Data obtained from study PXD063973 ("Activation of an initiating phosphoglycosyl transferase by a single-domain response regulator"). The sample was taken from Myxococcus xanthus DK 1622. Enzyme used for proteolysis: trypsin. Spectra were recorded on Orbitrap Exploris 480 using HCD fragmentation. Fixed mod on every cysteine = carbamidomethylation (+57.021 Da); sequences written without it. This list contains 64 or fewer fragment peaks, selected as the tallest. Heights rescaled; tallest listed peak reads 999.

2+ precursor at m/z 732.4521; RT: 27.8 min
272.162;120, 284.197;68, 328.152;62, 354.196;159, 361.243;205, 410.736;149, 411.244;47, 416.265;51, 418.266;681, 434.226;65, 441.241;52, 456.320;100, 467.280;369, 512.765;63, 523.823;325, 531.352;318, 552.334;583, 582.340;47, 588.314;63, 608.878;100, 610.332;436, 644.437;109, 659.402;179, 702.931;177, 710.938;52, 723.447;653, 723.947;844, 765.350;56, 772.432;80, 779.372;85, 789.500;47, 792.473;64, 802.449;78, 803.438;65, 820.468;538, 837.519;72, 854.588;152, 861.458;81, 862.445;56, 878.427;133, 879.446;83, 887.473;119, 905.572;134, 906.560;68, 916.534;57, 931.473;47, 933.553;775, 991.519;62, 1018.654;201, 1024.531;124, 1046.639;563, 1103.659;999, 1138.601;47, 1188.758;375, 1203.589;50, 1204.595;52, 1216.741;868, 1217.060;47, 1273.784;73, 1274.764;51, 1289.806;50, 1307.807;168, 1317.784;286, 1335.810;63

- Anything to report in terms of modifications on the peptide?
  No, nothing to report.

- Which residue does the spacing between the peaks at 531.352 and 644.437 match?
  The residue mass of leucine or isoleucine (L/I) is 113.084, which matches the gap of 113.085.

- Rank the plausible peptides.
  RPAVGEPLLLGITK 99%

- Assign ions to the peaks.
  internal-GIT at 272.162, internal-LLG at 284.197, b7 2+ at 354.196, y3 at 361.243, b8 2+ at 410.736, y4 at 418.266, b9 2+ at 467.280, b10 2+ at 523.823, y5 at 531.352, b11 2+ at 552.334, a6 at 582.340, b12 2+ at 608.878, b6 at 610.332, y6 at 644.437, b13 2+ at 659.402, precursor-H2O 2+ at 723.447, precursor-NH3 2+ at 723.947, a8 at 792.473, b8-H2O at 802.449, b8-NH3 at 803.438, b8 at 820.468, b9-NH3 at 916.534, b9 at 933.553, b10 at 1046.639, b11 at 1103.659, b12 at 1216.741, y13 at 1307.807, b13 at 1317.784

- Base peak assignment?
  m/z 1103.659 is due to b11, that is, the first 11 residues (RPAVGEPLLLG), charge 1+.

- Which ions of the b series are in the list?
  b6, b7, b8, b9, b10, b11, b12 and b13.

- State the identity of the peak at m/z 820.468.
  m/z 820.468 is assigned as b8, that is, the first 8 residues (RPAVGEPL), charge 1+.

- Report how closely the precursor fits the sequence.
  The theoretical value, m/z 732.4509, yields a relative error of +1.7 ppm.